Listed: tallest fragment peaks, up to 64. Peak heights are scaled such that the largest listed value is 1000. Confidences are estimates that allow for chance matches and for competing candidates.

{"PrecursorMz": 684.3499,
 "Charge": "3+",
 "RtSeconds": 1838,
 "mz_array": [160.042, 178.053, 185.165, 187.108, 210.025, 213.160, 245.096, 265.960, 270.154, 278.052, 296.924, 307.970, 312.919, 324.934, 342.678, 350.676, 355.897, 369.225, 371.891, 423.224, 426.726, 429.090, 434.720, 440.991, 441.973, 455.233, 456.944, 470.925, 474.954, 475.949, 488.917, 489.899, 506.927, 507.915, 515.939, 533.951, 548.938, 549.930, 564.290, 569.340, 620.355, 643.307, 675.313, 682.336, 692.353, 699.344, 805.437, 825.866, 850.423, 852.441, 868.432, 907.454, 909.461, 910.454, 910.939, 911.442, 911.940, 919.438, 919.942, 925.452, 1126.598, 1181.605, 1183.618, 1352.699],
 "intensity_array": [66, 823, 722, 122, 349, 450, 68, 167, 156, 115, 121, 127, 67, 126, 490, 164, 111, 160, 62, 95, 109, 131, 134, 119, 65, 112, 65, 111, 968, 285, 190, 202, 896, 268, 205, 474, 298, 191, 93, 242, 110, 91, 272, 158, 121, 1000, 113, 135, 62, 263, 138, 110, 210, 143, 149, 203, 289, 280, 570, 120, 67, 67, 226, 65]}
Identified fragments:
mz,ion
369.225,y3 +PPR
350.676,y6^2 +P[Oxidation]M[Oxidation]A
868.432,y8 +PA
434.720,y8^2
925.452,y9 +G
919.942,y18^2
213.160,b2 +IV
569.340,b5 +AER
1126.598,b11
1183.618,b12 +G
910.939,y18-18^2
185.165,a2
911.442,y18-18^2 iso1
911.940,y18-18^2 iso2
Candidate sequences:
1. IVAERPGTNSTGPAP[Oxidation]M[Oxidation]APPR: 10%
2. IVAERP[Oxidation]GTNSTGPAPM[Oxidation]APPR: 10%
3. IVAERPGTNSTGP[Oxidation]APM[Oxidation]APPR: 5%
Positional isomers that this scan does not fully resolve.
Measured neutral mass: 2050.028 Da

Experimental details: Sampled organism(s): Homo sapiens. Experimental condition: strain: HEK293T; material: cells; genotype: FLAG-KAP1 overexpression. The proteins had been digested by trypsin. Instrument = Q Exactive; fragmentation = HCD.